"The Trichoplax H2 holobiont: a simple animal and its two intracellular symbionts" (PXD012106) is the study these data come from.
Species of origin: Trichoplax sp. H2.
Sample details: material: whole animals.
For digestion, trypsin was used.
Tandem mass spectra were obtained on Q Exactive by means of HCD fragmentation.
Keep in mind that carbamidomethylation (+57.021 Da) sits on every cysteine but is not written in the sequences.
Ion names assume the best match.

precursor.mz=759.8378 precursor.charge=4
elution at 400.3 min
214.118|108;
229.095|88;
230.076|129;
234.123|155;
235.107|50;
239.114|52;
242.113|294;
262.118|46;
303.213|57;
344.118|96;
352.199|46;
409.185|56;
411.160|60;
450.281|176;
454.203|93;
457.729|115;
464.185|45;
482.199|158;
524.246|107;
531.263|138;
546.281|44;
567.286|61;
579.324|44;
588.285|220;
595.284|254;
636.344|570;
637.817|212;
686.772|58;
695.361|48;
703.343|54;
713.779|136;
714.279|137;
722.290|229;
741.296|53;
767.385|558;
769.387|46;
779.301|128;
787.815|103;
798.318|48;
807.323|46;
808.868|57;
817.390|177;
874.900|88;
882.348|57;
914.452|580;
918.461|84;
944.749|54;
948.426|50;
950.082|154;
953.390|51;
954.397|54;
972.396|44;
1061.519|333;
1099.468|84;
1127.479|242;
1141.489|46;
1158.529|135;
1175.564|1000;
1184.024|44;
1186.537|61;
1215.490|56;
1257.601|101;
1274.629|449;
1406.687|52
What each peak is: {"internal VN": 214.118, "internal NN": 229.095, "internal DN": 230.076, "internal NF-CO": 234.123, "internal TH": 239.114, "b(3)-H2O": 242.113, "internal NF": 262.118, "y(2)": 303.213, "internal DNN": 344.118, "internal THL": 352.199, "internal NFF": 409.185, "internal GDTH": 411.160, "y(3)": 450.281, "y(7)^2": 457.729, "y(8)^2": 531.263, "y(4)": 579.324, "y(9)^2": 588.285, "y(5)": 636.344, "y(10)^2": 637.817, "y(11)^2": 703.343, "y(6)": 767.385, "b(16)-H2O^2": 807.323, "y(13)-NH3^2": 808.868, "y(13)^2": 817.390, "y(14)^2": 874.900, "y(7)": 914.452, "y(15)^2": 948.426, "y(25)^3": 950.082, "y(8)": 1061.519, "y(19)^2": 1127.479, "y(9)-NH3": 1158.529, "y(9)": 1175.564, "y(20)^2": 1184.024, "y(10)-NH3": 1257.601, "y(10)": 1274.629}
Proposed peptide: STAGDTHLGGEDFDNNMVNFFMGEFKR
Estimated probability: 99%
Alternative assignments: none
Mods: none | Elemental formula: C131H190N36O44S2 | Calculated mass: 3035.3178 Da | Error: +1.4 ppm | Intensity explained: 73% | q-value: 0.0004 | Observed mass: 3035.322 Da